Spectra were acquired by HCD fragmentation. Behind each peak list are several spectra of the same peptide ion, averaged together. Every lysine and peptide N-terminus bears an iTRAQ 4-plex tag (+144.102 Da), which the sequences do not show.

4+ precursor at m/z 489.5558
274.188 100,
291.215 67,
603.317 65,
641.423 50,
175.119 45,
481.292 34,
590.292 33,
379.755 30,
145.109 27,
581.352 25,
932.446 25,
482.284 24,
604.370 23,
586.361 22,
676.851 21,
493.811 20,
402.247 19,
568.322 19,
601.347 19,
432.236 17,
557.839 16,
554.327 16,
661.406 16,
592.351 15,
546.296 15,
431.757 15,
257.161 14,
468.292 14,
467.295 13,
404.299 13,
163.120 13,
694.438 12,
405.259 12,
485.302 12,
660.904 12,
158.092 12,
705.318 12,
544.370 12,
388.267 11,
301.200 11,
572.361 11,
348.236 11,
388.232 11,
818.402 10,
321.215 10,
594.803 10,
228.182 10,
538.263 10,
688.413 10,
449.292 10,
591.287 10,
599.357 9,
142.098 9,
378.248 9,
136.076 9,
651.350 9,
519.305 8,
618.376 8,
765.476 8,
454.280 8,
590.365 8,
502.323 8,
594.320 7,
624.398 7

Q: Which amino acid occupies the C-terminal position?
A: R (arginine).

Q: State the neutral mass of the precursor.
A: 1954.194 Da, from (m/z − 1.00728) × 4.

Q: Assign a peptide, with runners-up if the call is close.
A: LKVEVEQSLPPKR (very high)

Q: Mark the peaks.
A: 175.119 = y1, 544.370 = y3, 641.423 = y4, 321.215 = y4^2+, 485.302 = y7^2+, 599.357 = y9^2+, 379.755 = b4^2+, 493.811 = b6^2+, 557.839 = b7^2+, 158.092 = y1-17, 624.398 = y4-17, 592.351 = b8-18^2+, 145.109 = intact tag

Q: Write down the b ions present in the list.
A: b4, b6 and b7.

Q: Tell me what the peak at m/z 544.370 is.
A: The ion at m/z 544.370 is y3, corresponding to the last 3 residues (PKR), charge 1+.

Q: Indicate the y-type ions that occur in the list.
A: y1, y3, y4, y7 and y9.